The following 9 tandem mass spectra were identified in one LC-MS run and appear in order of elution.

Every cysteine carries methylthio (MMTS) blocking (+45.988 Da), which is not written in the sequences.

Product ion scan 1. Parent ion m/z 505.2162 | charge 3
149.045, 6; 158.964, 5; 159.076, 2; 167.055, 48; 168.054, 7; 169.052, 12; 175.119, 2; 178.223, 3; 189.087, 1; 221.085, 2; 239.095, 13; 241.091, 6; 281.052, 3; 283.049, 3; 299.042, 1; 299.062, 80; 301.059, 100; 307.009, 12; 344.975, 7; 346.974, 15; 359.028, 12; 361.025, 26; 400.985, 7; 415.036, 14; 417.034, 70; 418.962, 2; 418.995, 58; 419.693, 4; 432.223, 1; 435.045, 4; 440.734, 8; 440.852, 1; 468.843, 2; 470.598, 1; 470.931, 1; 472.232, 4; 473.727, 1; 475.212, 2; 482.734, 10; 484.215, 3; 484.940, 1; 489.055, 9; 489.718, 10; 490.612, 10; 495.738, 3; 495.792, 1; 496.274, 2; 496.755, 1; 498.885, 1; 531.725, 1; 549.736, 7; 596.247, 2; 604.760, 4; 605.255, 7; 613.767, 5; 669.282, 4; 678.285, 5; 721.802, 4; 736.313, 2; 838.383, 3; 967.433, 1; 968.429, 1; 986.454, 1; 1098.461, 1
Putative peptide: ASEQMEGDHSAHSK
Confidence: 0.90
Also possible: none close
Chemical formula: C59H92N20O25S; Matched intensity: 8%; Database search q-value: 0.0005
Fragment assignments: 159.08 = b2 | 419.69 = y8²⁺ | 475.21 = y9-H2O²⁺ | 484.22 = y9²⁺ | 549.74 = y10²⁺ | 604.76 = y11-H2O²⁺ | 605.26 = y11-NH3²⁺ | 613.77 = y11²⁺ | 669.28 = y12-H2O²⁺ | 678.29 = y12²⁺ | 721.80 = y13²⁺ | 838.38 = y8 | 1098.46 = y10

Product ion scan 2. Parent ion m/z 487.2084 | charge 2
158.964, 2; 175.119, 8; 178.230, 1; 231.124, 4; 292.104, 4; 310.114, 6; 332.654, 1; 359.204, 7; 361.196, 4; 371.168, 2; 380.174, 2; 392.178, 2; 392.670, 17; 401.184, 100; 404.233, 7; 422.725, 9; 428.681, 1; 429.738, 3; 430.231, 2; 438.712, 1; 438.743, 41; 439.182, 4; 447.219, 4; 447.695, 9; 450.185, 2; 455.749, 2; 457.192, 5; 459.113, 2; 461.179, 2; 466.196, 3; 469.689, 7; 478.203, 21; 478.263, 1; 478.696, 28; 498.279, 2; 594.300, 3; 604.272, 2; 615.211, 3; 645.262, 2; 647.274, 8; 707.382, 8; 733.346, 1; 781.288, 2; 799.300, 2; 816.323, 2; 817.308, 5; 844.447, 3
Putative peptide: GDHCRPSR
Confidence: 0.95
Also possible: none close
Chemical formula: C36H60N16O12S2; Matched intensity: 61%; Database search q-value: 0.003
Fragment assignments: 175.12 = y1 | 292.10 = b3-H2O | 310.11 = b3 | 332.65 = y5²⁺ | 359.20 = y3 | 392.18 = y6-H2O²⁺ | 392.67 = y6-NH3²⁺ | 401.18 = y6²⁺ | 450.19 = y7-NH3²⁺ | 459.11 = b4 | 478.20 = precursor-H2O²⁺ | 478.70 = precursor-NH3²⁺ | 498.28 = y4-NH3 | 615.21 = b5 | 647.27 = y5-NH3 | 781.29 = b7-H2O | 799.30 = b7

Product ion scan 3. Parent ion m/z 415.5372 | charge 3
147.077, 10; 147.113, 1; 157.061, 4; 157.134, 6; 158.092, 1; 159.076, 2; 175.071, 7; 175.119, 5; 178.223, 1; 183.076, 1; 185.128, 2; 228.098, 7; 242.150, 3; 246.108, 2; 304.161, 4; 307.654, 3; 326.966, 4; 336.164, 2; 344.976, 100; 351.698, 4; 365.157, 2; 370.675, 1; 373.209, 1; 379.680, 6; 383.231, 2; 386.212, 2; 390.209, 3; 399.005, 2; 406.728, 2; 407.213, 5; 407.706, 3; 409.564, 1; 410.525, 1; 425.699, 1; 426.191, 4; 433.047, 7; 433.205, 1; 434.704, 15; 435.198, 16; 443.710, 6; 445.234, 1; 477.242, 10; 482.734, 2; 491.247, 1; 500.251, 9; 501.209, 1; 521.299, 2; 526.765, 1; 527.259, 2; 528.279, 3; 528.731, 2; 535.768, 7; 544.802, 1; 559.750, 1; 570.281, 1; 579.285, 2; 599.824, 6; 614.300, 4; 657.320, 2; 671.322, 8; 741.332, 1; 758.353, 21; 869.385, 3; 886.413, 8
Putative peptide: SSALQSGHSSQR
Confidence: 0.99
Also possible: none close
Chemical formula: C48H81N19O20; Matched intensity: 51%; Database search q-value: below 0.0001
Fragment assignments: 147.08 = a2 | 157.06 = b2-H2O | 157.13 = internal-AL-CO | 158.09 = y1-NH3 | 159.08 = internal-SA | 175.07 = b2 | 175.12 = y1 | 185.13 = internal-AL | 228.10 = b3-H2O | 242.15 = internal-LQ | 246.11 = b3 | 307.65 = y5²⁺ | 336.16 = y6²⁺ | 370.68 = y7-H2O²⁺ | 379.68 = y7²⁺ | 390.21 = y3 | 434.70 = y8-H2O²⁺ | 435.20 = y8-NH3²⁺ | 443.71 = y8²⁺ | 477.24 = y4 | 491.25 = y9-H2O²⁺ | 500.25 = y9²⁺ | 526.77 = y10-H2O²⁺ | 527.26 = y10-NH3²⁺ | 535.77 = y10²⁺ | 570.28 = y11-H2O²⁺ | 579.29 = y11²⁺ | 614.30 = y5 | 671.32 = y6 | 741.33 = y7-NH3 | 758.35 = y7 | 869.39 = y8-NH3 | 886.41 = y8

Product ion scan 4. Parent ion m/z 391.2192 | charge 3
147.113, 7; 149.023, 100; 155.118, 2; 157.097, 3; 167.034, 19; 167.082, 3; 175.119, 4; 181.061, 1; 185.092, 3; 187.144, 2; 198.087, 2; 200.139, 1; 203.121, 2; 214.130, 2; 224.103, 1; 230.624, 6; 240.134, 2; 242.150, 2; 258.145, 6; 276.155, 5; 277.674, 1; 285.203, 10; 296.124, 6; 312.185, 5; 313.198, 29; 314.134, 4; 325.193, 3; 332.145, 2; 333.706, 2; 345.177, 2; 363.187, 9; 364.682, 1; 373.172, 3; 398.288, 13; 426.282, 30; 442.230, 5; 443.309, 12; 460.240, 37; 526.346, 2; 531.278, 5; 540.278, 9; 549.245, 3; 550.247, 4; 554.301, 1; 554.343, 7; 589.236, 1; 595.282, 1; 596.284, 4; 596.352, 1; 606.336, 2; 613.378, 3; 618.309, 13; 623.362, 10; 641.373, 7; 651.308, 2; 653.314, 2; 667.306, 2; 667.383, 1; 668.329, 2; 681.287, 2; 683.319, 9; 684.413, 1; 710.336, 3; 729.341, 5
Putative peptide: RGVLQSAPSEK
Confidence: 0.99
Also possible: none close
Chemical formula: C49H86N16O17; Matched intensity: 53%; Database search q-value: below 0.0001
Fragment assignments: 147.11 = y1 | 157.10 = internal-GV | 167.08 = internal-PS-H2O | 185.09 = internal-PS | 214.13 = b2 | 230.62 = y4²⁺ | 242.15 = internal-LQ | 258.15 = y2-H2O | 276.16 = y2 | 277.67 = b5²⁺ | 285.20 = a3 | 296.12 = internal-PSE-H2O | 312.19 = b6-H2O²⁺ | 313.20 = b3 | 314.13 = internal-PSE | 345.18 = y3-H2O | 363.19 = y3 | 364.68 = y7-H2O²⁺ | 398.29 = a4 | 426.28 = b4 | 442.23 = y4-H2O | 460.24 = y4 | 526.35 = a5 | 531.28 = y5 | 554.34 = b5 | 613.38 = a6 | 618.31 = y6 | 623.36 = b6-H2O | 641.37 = b6 | 729.34 = y7-NH3

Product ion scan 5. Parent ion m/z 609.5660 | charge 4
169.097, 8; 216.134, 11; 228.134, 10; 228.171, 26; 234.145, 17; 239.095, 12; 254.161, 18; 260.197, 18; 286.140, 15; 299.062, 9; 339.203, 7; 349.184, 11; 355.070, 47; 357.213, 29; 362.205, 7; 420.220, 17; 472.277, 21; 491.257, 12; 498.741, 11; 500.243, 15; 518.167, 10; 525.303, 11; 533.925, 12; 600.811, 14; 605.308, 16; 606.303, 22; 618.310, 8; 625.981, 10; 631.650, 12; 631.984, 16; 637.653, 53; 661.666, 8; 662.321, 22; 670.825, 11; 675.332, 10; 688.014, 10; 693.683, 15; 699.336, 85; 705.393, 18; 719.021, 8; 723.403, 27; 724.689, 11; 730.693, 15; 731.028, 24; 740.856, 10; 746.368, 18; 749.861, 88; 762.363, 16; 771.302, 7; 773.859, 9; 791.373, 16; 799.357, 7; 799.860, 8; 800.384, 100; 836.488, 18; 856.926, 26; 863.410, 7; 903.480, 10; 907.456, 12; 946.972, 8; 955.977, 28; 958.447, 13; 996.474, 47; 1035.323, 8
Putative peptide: VKEPAPTLTTGESKPHSGPGTESK
Confidence: 0.99
Also possible: none close
Chemical formula: C104H171N29O38; Matched intensity: 64%; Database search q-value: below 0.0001
Fragment assignments: 169.10 = internal-PA | 216.13 = y2-H2O | 228.17 = b2 | 234.15 = y2 | 339.20 = b3-H2O | 357.21 = b3 | 362.21 = b7²⁺ | 498.74 = y10²⁺ | 500.24 = y15³⁺ | 525.30 = b5 | 533.93 = y16³⁺ | 605.31 = y18³⁺ | 606.30 = y12²⁺ | 618.31 = y6 | 637.65 = y19³⁺ | 670.83 = y13²⁺ | 675.33 = y7 | 693.68 = y21³⁺ | 699.34 = y14²⁺ | 705.39 = b7-H2O | 723.40 = b7 | 740.86 = y15-H2O²⁺ | 749.86 = y15²⁺ | 762.36 = y8 | 791.37 = y16-H2O²⁺ | 800.38 = y16²⁺ | 836.49 = b8 | 856.93 = y17²⁺ | 907.46 = y18²⁺ | 946.97 = y19-H2O²⁺ | 955.98 = y19²⁺ | 996.47 = y10

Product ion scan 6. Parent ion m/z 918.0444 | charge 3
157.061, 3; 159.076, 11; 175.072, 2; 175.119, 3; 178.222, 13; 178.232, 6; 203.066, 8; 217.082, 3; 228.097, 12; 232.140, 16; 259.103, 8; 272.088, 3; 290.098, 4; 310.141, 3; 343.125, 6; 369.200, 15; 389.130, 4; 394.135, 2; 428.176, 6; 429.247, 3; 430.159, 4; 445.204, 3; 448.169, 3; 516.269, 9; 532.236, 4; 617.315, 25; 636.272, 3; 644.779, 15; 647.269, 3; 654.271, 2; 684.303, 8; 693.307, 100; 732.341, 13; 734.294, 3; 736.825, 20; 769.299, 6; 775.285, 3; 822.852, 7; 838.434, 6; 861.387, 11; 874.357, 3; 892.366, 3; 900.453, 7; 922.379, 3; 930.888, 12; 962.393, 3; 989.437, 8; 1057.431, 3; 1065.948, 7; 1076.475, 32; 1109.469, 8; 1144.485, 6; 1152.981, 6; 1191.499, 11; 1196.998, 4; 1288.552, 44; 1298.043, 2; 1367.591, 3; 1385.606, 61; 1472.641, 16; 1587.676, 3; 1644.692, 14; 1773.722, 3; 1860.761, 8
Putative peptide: GTSDSSSGNVSEGDSPPDSQEDTFHGR
Confidence: 0.99
Also possible: none close
Chemical formula: C108H162N34O51; Matched intensity: 90%; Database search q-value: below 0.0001
Fragment assignments: 157.06 = internal-SS-H2O | 159.08 = b2 | 175.07 = internal-SS | 175.12 = y1 | 203.07 = internal-SD | 217.08 = internal-SE | 228.10 = b3-H2O | 232.14 = y2 | 259.10 = internal-SGN | 272.09 = internal-SDS-H2O | 290.10 = internal-SDS | 310.14 = internal-PPD | 343.13 = b4-H2O | 369.20 = y3 | 389.13 = internal-SEGD | 428.18 = internal-PDSQ | 430.16 = b5-H2O | 448.17 = b5 | 516.27 = y4 | 617.32 = y5 | 636.27 = y11-NH3²⁺ | 644.78 = y11²⁺ | 654.27 = internal-PPDSQE | 684.30 = y12-H2O²⁺ | 693.31 = y12²⁺ | 732.34 = y6 | 736.83 = y13²⁺ | 775.29 = b9-H2O | 822.85 = y15²⁺ | 861.39 = y7 | 874.36 = b10-H2O | 892.37 = b10 | 922.38 = y17-NH3²⁺ | 930.89 = y17²⁺ | 989.44 = y8 | 1057.43 = y20-NH3²⁺ | 1065.95 = y20²⁺ | 1076.48 = y9 | 1109.47 = y21²⁺ | 1144.49 = y22-NH3²⁺ | 1152.98 = y22²⁺ | 1191.50 = y10 | 1288.55 = y11 | 1367.59 = y12-H2O | 1385.61 = y12 | 1472.64 = y13 | 1587.68 = y14 | 1644.69 = y15 | 1773.72 = y16 | 1860.76 = y17

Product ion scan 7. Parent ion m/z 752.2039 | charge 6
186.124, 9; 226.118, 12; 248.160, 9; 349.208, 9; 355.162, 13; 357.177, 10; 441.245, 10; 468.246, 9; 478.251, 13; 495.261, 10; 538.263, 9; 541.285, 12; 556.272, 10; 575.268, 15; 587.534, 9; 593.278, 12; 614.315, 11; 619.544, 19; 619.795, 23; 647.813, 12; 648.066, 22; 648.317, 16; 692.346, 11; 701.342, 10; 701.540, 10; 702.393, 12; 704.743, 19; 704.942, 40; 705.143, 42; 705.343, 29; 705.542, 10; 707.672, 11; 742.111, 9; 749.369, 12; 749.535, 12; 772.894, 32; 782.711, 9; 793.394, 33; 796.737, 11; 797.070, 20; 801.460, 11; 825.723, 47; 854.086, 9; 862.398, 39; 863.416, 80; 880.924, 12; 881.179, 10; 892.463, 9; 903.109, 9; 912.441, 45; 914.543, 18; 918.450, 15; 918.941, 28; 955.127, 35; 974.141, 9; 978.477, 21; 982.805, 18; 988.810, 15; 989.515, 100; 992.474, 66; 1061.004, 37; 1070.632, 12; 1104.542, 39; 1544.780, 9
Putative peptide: RQQGAHEERPQFSGDLFHPQELFQTPASGKDPVTVDETTK
Confidence: 0.99
Also possible: none close
Chemical formula: C196H299N57O66; Matched intensity: 66%; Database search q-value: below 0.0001
Fragment assignments: 186.12 = internal-GK | 226.12 = internal-PQ | 248.16 = y2 | 349.21 = y3 | 355.16 = internal-PQE | 357.18 = internal-TPAS | 441.25 = internal-PASGK | 468.25 = internal-PQEL | 478.25 = y4 | 495.26 = y9²⁺ | 541.29 = b5 | 556.27 = internal-PASGKD | 575.27 = b15³⁺ | 593.28 = y5 | 692.35 = y6 | 707.67 = b18³⁺ | 749.37 = precursor-NH3⁶⁺ | 749.54 = precursor-NH3⁶⁺ M+1 | 772.89 = y15²⁺ | 782.71 = b20³⁺ | 793.39 = y7 | 796.74 = y22³⁺ | 797.07 = y22³⁺ M+1 | 825.72 = b21³⁺ | 862.40 = b15²⁺ | 863.42 = b22³⁺ | 892.46 = y8 | 912.44 = b23³⁺ | 918.94 = b16²⁺ | 955.13 = b24³⁺ | 988.81 = b25³⁺ | 989.52 = y9 | 992.47 = b17²⁺ | 1061.00 = b18²⁺ | 1104.54 = y10 | 1544.78 = y15
Likely interfering peptide: NGNFGVLVATNVAAR (2+), giving 702.39 = y7 | 801.46 = y8 | 914.54 = y9 | 1070.63 = y11

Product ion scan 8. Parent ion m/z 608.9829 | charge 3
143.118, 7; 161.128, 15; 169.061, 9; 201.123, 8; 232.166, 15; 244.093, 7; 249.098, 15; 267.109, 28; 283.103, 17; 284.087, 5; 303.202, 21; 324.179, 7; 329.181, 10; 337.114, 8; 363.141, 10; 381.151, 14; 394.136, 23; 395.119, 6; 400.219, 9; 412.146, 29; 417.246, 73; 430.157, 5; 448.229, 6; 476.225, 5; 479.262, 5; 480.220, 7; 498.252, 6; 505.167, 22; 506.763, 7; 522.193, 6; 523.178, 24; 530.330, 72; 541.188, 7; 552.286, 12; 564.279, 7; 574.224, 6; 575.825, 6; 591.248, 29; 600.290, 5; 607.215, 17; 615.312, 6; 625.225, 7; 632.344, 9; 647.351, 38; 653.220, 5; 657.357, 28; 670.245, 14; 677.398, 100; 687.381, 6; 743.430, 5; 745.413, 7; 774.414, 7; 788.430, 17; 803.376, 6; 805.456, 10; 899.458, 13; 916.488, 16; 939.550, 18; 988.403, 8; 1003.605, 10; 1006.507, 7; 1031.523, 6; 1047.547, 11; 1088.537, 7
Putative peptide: KIEFNISTNMPAAFNK
Confidence: 0.90
Also possible: none close
Chemical formula: C82H129N21O24S; Matched intensity: 8%; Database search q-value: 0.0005
Fragment assignments: 324.18 = y6²⁺ | 479.26 = y4 | 615.31 = b5-NH3 | 632.34 = b5 | 647.35 = y6 | 1047.55 = b9

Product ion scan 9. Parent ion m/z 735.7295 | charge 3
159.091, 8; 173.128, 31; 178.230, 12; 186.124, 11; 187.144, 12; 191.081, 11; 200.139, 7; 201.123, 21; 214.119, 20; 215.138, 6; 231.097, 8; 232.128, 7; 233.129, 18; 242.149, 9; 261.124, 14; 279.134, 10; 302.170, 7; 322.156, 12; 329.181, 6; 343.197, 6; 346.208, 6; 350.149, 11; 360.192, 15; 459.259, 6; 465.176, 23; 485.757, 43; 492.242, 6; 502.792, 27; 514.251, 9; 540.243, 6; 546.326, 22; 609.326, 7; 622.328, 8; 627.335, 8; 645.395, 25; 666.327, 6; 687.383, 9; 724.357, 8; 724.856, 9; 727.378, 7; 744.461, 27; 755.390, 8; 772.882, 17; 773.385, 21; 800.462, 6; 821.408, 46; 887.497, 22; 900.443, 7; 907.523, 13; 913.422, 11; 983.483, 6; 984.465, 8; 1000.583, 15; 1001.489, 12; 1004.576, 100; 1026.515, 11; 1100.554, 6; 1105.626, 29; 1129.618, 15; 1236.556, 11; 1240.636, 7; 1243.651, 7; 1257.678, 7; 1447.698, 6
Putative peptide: SLTETLQNNVTPYVVSLQAK
Confidence: 0.99
Also possible: none close
Chemical formula: C97H161N25O33; Matched intensity: 55%; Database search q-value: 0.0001
Fragment assignments: 173.13 = a2 | 186.12 = internal-NV-CO | 187.14 = internal-LT-CO | 200.14 = y2-H2O | 201.12 = b2 | 214.12 = internal-NV | 215.14 = internal-LT | 231.10 = internal-TE | 233.13 = internal-PY-CO | 242.15 = internal-LQ | 261.12 = internal-PY | 302.17 = b3 | 329.18 = y3-NH3 | 343.20 = internal-TLQ | 346.21 = y3 | 360.19 = internal-PYV | 459.26 = internal-PYVV | 502.79 = y9²⁺ | 514.25 = b5-H2O | 546.33 = y5 | 627.34 = b6-H2O | 645.40 = y6 | 744.46 = y7 | 755.39 = b7-H2O | 907.52 = y8 | 983.48 = b9-H2O | 984.47 = b9-NH3 | 1001.49 = b9 | 1004.58 = y9 | 1100.55 = b10 | 1105.63 = y10

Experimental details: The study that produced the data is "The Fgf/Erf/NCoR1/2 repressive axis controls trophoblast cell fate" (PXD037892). Source organism: Mus musculus. The study asks how Fgf/Erk signalling inhibition in mouse trophoblast stem cells turns the repressor Erf into a partner of the NCoR1/2 co-repressor complex to drive differentiation. Flag-tagged Erf or Tbl1x was pulled down from nuclear extracts of PD0325901-treated cells and interactors were identified by mass spectrometry. These two runs are Tbl1x-3xFlag pull-downs after PD treatment. The sample: strain: TSGFP trophoblast stem cell line; material: trophoblast stem cells; genotype: Tbl1x-3xFlag overexpression; treatment: PD0325901; dose: 3 µM; extract: anti-FLAG co-immunoprecipitation of nuclear extract, on-bead digest; method: Orbitrap Fusion Lumos. enzyme=trypsin. Peptides were fragmented with HCD.